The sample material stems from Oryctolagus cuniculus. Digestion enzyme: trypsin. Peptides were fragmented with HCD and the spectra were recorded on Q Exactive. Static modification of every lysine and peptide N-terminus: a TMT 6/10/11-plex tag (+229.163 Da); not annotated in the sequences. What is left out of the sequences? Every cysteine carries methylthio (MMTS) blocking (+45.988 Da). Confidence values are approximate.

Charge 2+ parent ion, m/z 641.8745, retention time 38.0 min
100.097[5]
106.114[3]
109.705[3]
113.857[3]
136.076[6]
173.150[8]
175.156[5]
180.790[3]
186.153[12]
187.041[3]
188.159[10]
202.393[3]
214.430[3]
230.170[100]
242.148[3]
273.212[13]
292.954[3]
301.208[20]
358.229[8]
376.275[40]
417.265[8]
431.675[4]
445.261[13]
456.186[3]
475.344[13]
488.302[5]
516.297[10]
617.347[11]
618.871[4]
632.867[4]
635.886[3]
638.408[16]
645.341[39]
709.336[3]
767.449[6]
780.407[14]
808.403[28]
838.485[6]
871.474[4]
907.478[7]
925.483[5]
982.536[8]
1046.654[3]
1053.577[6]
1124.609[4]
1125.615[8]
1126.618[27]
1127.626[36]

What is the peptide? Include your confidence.
AGSAEYVK 99%

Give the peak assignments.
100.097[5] [?]
106.114[3] [?]
109.705[3] [?]
113.857[3] [?]
136.076[6] [Y immonium]
173.150[8] [?]
175.156[5] [?]
180.790[3] [?]
186.153[12] [?]
187.041[3] [?]
188.159[10] [?]
202.393[3] [?]
214.430[3] [?]
230.170[100] [whole tag]
242.148[3] [?]
273.212[13] [a1]
292.954[3] [?]
301.208[20] [b1]
358.229[8] [b2]
376.275[40] [y1]
417.265[8] [a3]
431.675[4] [?]
445.261[13] [b3]
456.186[3] [?]
475.344[13] [y2]
488.302[5] [a4]
516.297[10] [b4]
617.347[11] [a5]
618.871[4] [?]
632.867[4] [precursor-H2O 2+]
635.886[3] [?]
638.408[16] [y3]
645.341[39] [b5]
709.336[3] [?]
767.449[6] [y4]
780.407[14] [a6]
808.403[28] [b6]
838.485[6] [y5]
871.474[4] [?]
907.478[7] [b7]
925.483[5] [?]
982.536[8] [y7]
1046.654[3] [?]
1053.577[6] [?]
1124.609[4] [?]
1125.615[8] [?]
1126.618[27] [?]
1127.626[36] [?]

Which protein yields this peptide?
Milk fat globule EGF and factor V/VIII domain containing (G1T521), residues 283 to 290; the same sequence is also encoded elsewhere (other genes: 3).

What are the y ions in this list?
y1, y2, y3, y4, y5 and y7.

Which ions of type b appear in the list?
b1, b2, b3, b4, b5, b6 and b7.

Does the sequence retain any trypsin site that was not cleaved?
Missed sites: 0.